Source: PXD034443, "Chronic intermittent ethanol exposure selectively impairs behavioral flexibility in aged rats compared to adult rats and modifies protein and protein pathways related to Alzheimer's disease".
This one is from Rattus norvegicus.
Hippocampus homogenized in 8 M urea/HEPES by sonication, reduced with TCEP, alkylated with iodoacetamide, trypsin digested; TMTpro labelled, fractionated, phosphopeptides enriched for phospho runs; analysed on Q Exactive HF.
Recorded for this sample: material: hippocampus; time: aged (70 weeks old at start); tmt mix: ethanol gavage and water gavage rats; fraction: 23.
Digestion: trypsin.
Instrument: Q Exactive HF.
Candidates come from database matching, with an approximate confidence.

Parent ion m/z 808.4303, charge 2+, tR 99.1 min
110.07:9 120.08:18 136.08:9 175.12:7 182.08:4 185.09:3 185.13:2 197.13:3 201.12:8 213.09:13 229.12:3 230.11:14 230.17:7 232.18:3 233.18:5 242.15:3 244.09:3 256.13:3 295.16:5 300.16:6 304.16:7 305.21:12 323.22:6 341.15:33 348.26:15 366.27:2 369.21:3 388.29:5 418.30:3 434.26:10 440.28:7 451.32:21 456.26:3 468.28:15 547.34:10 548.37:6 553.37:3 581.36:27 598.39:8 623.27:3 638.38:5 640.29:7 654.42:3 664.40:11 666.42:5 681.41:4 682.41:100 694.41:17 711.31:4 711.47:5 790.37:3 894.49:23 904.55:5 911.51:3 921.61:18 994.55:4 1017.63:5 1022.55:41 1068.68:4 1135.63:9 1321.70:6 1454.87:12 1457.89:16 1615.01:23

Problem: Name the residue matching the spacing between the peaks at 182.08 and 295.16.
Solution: They sit 113.08 apart, and that matches leucine or isoleucine (L/I) (residue mass 113.08).

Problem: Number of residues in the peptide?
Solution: It has 11 residues.

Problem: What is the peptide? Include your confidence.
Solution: [TMTpro]-YITPDQLADLY
Match probability: 99%

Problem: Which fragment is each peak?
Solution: 136.08 [imm Y] | 182.08 [y1] | 295.16 [y2] | 300.16 [LAD internal] | 305.21 [cleaved tag] | 341.15 [PDQ internal] | 440.28 [a1] | 468.28 [b1] | 553.37 [a2] | 581.36 [b2] | 640.29 [PDQLAD internal] | 654.42 [a3] | 664.40 [b3-H2O] | 682.41 [b3] | 894.49 [b5] | 994.55 [a6] | 1022.55 [b6] | 1135.63 [b7] | 1321.70 [b9]

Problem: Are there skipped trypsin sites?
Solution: None present.

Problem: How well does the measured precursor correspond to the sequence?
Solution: The calculated m/z is 808.4306, so the error is -0.3 ppm.

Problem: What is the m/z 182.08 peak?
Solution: m/z 182.08 is assigned as y1, that is, the last residue (Y), charge 1+.

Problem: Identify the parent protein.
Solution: Alpha-enolase (Eno1, P04764), residues 270 to 280; the same sequence is also encoded elsewhere (other genes: 3).